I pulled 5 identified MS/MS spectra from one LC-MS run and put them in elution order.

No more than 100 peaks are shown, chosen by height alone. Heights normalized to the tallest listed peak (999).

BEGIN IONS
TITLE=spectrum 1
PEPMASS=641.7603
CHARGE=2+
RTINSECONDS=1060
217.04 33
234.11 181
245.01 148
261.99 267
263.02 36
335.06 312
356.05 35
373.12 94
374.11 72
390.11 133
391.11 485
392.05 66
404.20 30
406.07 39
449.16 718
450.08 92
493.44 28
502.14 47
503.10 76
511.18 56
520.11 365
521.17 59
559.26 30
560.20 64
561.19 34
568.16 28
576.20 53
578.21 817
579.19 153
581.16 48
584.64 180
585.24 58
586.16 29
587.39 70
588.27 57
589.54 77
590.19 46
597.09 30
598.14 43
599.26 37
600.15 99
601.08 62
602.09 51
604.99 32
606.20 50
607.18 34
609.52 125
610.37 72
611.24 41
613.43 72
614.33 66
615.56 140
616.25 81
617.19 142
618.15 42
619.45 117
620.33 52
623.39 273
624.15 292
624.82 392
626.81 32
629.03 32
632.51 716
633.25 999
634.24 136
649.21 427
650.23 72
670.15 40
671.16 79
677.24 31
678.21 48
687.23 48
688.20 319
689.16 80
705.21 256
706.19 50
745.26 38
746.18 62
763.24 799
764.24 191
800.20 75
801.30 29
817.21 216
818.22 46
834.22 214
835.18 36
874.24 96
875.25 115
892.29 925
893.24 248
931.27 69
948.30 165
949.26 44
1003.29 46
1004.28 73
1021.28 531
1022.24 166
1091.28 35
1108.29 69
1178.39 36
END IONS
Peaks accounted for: y(2) at 335.06 | y(3) at 449.16 | y(4) at 578.21 | y(5) at 649.21 | y(6) at 763.24 | y(7) at 892.29 | y(8) at 1021.28 | y(8)²⁺ at 511.18 | y(9)²⁺ at 584.64 | b(2) at 261.99 | b(3) at 391.11 | b(4) at 520.11 | b(6) at 705.21 | b(7) at 834.22 | b(8) at 948.30 | b(9) at 1108.29 | y(4)-H2O at 560.20 | y(6)-H2O at 745.26 | y(6)-NH3 at 746.18 | y(7)-H2O at 874.24 | y(7)-NH3 at 875.25 | y(8)-H2O at 1003.29 | y(8)-NH3 at 1004.28 | b(2)-NH3 at 245.01 | b(3)-H2O at 373.12 | b(4)-H2O at 502.14 | b(4)-NH3 at 503.10 | b(5)-H2O at 616.25 | b(5)-NH3 at 617.19 | b(6)-H2O at 687.23 | b(6)-NH3 at 688.20 | b(7)-NH3 at 817.21 | b(8)-NH3 at 931.27 | b(9)-NH3 at 1091.28 | a(2) at 234.11 | a(5) at 606.20 | a(6) at 677.24 | p-H2O²⁺ at 632.51 | b(3)+i at 392.05 | y(3)+i at 450.08 | b(4)+i at 521.17 | y(4)+i at 579.19 | b(5)-NH3+i at 618.15 | y(5)+i at 650.23 | b(6)-NH3+i at 689.16 | b(6)+i at 706.19 | y(6)+i at 764.24 | b(7)-NH3+i at 818.22 | b(7)+i at 835.18 | y(7)+i at 893.24 | b(8)+i at 949.26 | y(8)+i at 1022.24
Candidate sequences:
1) NFEENAENC(+57.02)R - 0.99
Order not fixed by the main ion series: none

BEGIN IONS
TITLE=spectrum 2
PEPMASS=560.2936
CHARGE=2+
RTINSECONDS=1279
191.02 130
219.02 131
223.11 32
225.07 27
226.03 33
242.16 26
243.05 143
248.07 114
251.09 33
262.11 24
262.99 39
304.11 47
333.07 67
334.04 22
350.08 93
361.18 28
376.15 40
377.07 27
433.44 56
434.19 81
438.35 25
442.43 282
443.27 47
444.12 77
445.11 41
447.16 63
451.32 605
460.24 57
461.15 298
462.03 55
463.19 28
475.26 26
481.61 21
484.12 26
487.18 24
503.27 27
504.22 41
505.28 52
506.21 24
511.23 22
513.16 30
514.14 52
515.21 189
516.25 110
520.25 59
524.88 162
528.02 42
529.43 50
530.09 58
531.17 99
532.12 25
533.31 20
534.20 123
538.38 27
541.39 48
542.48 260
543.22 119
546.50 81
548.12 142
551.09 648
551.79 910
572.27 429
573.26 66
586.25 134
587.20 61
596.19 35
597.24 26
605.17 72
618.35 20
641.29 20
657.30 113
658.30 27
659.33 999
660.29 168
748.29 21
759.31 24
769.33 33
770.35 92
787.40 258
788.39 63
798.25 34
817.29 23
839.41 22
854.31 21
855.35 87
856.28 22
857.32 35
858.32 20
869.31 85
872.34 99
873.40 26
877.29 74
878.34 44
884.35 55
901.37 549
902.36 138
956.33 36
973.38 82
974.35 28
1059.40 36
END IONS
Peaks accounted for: y(2) at 248.07 | y(3) at 361.18 | y(4) at 475.26 | y(5) at 572.27 | y(6) at 659.33 | y(7) at 787.40 | y(8) at 901.37 | y(8)²⁺ at 451.32 | y(9)²⁺ at 524.88 | b(2) at 219.02 | b(3) at 333.07 | b(4) at 461.15 | b(5) at 548.12 | b(7) at 759.31 | b(8) at 872.34 | b(9) at 973.38 | y(6)-H2O at 641.29 | y(7)-H2O at 769.33 | y(7)-NH3 at 770.35 | y(8)-NH3 at 884.35 | b(4)-NH3 at 444.12 | b(5)-H2O at 530.09 | b(5)-NH3 at 531.17 | b(8)-H2O at 854.31 | b(8)-NH3 at 855.35 | b(9)-NH3 at 956.33 | a(2) at 191.02 | p-H2O²⁺ at 551.09 | b(4)+i at 462.03 | b(5)-NH3+i at 532.12 | y(5)+i at 573.26 | y(6)+i at 660.29 | y(7)+i at 788.39 | b(8)-NH3+i at 856.28 | b(8)+i at 873.40 | y(8)+i at 902.36 | b(9)+i at 974.35
Candidate sequences:
1) AFNQSPNLTK - 0.99
Order not fixed by the main ion series: none

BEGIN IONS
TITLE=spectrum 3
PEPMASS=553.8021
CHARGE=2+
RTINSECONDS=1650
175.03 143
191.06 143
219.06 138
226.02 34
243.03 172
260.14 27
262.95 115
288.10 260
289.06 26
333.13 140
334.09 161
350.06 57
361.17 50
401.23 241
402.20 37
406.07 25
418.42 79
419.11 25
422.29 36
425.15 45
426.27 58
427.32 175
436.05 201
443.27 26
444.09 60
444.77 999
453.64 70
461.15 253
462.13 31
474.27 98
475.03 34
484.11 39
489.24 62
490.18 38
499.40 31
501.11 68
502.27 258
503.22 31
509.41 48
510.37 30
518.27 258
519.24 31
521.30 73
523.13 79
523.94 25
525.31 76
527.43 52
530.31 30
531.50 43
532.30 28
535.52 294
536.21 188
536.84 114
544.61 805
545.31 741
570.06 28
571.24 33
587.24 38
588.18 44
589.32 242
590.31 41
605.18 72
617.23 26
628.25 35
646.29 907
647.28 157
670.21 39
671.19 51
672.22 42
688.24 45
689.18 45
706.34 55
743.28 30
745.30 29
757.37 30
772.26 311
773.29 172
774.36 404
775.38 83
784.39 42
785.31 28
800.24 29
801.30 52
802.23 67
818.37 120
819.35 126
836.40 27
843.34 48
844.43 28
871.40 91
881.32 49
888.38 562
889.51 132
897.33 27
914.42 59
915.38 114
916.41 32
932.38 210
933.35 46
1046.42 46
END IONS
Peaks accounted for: y(1) at 175.03 | y(2) at 288.10 | y(3) at 401.23 | y(4) at 502.27 | y(5) at 589.32 | y(6) at 646.29 | y(7) at 774.36 | y(8) at 888.38 | y(8)²⁺ at 444.77 | b(2) at 219.06 | b(3) at 333.13 | b(4) at 461.15 | b(6) at 605.18 | b(7) at 706.34 | b(8) at 819.35 | b(9) at 932.38 | y(5)-H2O at 571.24 | y(7)-NH3 at 757.37 | y(8)-NH3 at 871.40 | b(4)-NH3 at 444.09 | b(5)-NH3 at 501.11 | b(6)-H2O at 587.24 | b(6)-NH3 at 588.18 | b(7)-H2O at 688.24 | b(7)-NH3 at 689.18 | b(8)-H2O at 801.30 | b(8)-NH3 at 802.23 | b(9)-H2O at 914.42 | b(9)-NH3 at 915.38 | a(2) at 191.06 | y(9)²⁺ or b(5) at 518.27 | p-H2O²⁺ at 544.61 | y(3)+i at 402.20 | b(4)+i at 462.13 | y(4)+i at 503.22 | y(5)+i at 590.31 | y(6)+i at 647.28 | y(7)+i at 775.38 | y(8)+i at 889.51 | b(9)-NH3+i at 916.41 | b(9)+i at 933.35
Candidate sequences:
1) AFNQGSTLIR - 0.99
Order not fixed by the main ion series: A1-F2

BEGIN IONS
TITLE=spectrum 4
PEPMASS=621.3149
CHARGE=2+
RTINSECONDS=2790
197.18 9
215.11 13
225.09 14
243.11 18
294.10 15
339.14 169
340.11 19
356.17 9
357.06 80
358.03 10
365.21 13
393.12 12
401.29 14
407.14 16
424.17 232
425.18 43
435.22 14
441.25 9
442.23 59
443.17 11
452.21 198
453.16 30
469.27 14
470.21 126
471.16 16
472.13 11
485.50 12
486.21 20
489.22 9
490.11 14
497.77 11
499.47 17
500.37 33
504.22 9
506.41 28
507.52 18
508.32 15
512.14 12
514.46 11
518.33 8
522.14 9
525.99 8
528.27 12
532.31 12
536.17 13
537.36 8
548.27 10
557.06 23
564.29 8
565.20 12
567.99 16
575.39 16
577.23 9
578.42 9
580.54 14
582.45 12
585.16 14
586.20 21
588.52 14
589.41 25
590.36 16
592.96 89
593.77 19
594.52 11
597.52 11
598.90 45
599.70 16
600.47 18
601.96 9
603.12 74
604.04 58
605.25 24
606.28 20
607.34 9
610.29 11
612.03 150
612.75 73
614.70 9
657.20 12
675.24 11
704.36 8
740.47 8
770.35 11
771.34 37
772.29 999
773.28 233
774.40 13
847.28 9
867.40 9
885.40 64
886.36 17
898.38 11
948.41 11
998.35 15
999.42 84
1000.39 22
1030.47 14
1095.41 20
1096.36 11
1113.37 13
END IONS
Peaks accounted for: y(6) at 772.29 | y(7) at 885.40 | y(8) at 999.42 | y(8)²⁺ at 500.37 | b(3) at 357.06 | b(4) at 470.21 | b(9) at 1095.41 | b(3)-H2O at 339.14 | b(4)-H2O at 452.21 | a(4) at 442.23 | p-H2O²⁺ at 612.03 | b(3)+i at 358.03 | b(4)+i at 471.16 | y(6)+i at 773.28 | y(7)+i at 886.36 | y(8)+i at 1000.39 | b(9)+i at 1096.36
Candidate sequences:
1) ELNIPYM(+15.99)AFK - 0.99
Order not fixed by the main ion series: E1-L2, P5-F9

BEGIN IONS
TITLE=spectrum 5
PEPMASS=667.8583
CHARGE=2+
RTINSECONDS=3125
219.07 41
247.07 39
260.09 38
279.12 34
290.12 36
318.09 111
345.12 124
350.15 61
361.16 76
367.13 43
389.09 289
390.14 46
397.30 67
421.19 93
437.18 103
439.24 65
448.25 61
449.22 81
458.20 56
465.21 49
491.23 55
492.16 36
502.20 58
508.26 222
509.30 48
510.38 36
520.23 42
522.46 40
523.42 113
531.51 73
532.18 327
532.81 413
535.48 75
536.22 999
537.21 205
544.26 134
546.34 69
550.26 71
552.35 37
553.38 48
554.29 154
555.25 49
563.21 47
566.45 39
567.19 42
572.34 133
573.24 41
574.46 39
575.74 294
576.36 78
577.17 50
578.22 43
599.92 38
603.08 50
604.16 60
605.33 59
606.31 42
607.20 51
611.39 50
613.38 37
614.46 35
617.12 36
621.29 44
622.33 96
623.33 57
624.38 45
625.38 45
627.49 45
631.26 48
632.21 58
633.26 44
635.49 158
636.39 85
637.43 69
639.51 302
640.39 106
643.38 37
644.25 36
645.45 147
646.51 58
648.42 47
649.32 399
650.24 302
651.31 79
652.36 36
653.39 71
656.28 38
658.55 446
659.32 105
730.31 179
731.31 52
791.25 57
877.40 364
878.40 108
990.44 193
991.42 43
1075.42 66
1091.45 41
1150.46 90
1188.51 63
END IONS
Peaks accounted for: y(2) at 260.09 | y(3) at 397.30 | y(4) at 544.26 | y(5) at 730.31 | y(6) at 877.40 | y(7) at 990.44 | y(8) at 1150.46 | y(8)²⁺ at 575.74 | b(3) at 345.12 | b(4) at 458.20 | b(6) at 791.25 | b(8) at 1075.42 | b(9) at 1188.51 | p-H2O²⁺ at 658.55 | y(5)+i at 731.31 | y(6)+i at 878.40 | y(7)+i at 991.42
Candidate sequences:
1) ALC(+57.02)IFWFHLK - 0.99
Order not fixed by the main ion series: A1-L2

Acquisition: Conditions of this sample: run type: standard; material: synthetic tryptic peptide pool. Acquisition: CID on Orbitrap Fusion ETD. Fragment tolerance: 0.5 m/z. Origin: chemical peptide synthesis.